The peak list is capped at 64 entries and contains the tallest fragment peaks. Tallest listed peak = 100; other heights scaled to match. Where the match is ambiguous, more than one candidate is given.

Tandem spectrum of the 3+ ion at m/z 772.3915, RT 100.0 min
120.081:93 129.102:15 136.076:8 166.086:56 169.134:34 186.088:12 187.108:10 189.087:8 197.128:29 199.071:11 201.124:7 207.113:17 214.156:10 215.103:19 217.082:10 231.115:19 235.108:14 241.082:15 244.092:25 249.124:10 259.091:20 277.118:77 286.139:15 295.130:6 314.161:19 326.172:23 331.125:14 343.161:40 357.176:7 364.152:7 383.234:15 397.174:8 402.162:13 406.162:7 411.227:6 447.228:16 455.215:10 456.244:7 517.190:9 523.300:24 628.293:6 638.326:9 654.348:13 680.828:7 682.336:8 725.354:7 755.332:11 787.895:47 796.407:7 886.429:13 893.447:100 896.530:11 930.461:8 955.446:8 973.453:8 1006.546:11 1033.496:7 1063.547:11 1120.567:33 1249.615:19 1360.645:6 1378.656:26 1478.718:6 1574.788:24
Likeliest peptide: VDQLGDIPVEEGGLPASDKYGR
Probability correct: 0.99
Also possible: -
Modifications: none
Formula: C100H159N27O36
Share of listed intensity explained: 44%
Bond coverage: 13 of 21
Observed mass: 2314.153 Da
Order taken from the database: V1-D2, G5-D6, P8-V9, G13-L14, P15-A16, K19-R22
What each peak is: immonium Y (136.08), a2 (187.11), b2 (215.10), internal EGG (244.09), internal LGD (286.14), internal DIP (326.17), b3 (343.16), internal DQL (357.18), y8 2+ (447.23), internal PVEE (455.22), b4 (456.24), y4 (523.30), b6 (628.29), y5 (638.33), y13-H2O 2+ (680.83), y6 (725.35), y15 2+ (787.90), y8 (893.45), y18 2+ (930.46), b20-H2O 2+ (1033.50), y10 (1063.55), y11 (1120.57), y12 (1249.62), y13-H2O (1360.65), y13 (1378.66), y15 (1574.79)

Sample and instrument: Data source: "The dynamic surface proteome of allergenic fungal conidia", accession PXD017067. The sample: strain: CEA10; material: resting conidia. Enzymatic digestion was performed using trypsin. MS/MS acquired on Q Exactive.